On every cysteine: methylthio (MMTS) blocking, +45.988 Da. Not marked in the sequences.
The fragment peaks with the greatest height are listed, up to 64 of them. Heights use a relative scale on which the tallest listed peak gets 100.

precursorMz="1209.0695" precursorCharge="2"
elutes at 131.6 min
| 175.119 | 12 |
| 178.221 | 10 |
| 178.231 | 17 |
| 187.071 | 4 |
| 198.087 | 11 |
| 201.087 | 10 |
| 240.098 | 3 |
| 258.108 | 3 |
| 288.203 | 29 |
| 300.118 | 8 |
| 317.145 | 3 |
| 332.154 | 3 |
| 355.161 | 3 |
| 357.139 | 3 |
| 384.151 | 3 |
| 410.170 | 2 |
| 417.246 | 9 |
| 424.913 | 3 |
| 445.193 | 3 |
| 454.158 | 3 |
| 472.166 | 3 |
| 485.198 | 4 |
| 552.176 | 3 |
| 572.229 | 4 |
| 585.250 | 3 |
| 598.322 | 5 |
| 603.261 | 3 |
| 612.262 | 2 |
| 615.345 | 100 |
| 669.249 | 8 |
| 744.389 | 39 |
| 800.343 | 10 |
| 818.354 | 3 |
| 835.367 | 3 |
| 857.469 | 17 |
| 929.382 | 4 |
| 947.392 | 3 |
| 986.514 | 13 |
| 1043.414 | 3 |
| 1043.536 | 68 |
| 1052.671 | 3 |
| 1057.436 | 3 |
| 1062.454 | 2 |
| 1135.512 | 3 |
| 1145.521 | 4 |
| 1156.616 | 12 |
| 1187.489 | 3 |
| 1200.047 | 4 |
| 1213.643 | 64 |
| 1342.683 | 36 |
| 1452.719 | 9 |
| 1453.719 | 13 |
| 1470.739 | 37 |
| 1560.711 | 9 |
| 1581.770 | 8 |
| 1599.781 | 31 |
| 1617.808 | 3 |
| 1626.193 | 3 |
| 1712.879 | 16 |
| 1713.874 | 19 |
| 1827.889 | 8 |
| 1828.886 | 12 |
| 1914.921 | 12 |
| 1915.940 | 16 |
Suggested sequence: GSAEGTSDLEQEGLGEIEPTEIR
Conf.: confident, 99%
Mods: none
Molecular formula: C99H161N27O43
Mass error: +0.1 ppm
Intensity explained: 85%
Backbone bonds with an ion: 16 of 22
Protein's organism: Mus musculus
Measured neutral mass: 2416.124 Da
Order taken from the database: G1-T6, P19-T20
Peak annotations:
175.119 y1
187.071 internal EG
198.087 b3-18
201.087 internal AE
240.098 internal EQ-18
258.108 internal EQ
288.203 y2
384.151 b5-18
417.246 y3
445.193 internal SDLE
485.198 b6-18
572.229 b7-18
598.322 y5-17
615.345 y5
744.389 y6
800.343 b9-18
818.354 b9
857.469 y7
929.382 b10-18
947.392 b10
986.514 y8
1043.536 y9
1057.436 b11-18
1156.616 y10
1213.643 y11
1342.683 y12
1452.719 y13-18
1453.719 y13-17
1470.739 y13
1581.770 y14-18
1599.781 y14
1712.879 y15
1713.874 y15 iso1
1827.889 y16
1828.886 y16 iso1
1914.921 y17
1915.940 y17 iso1

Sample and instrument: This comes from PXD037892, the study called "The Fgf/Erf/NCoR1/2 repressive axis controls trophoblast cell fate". The sample comes from Mus musculus. The sample: strain: TSGFP trophoblast stem cell line; material: trophoblast stem cells; genotype: Tbl1x-3xFlag overexpression; treatment: PD0325901; dose: 3 µM; extract: anti-FLAG co-immunoprecipitation of nuclear extract, on-bead digest; method: Orbitrap Fusion Lumos. The proteins underwent trypsin digestion. The method of fragmentation was HCD.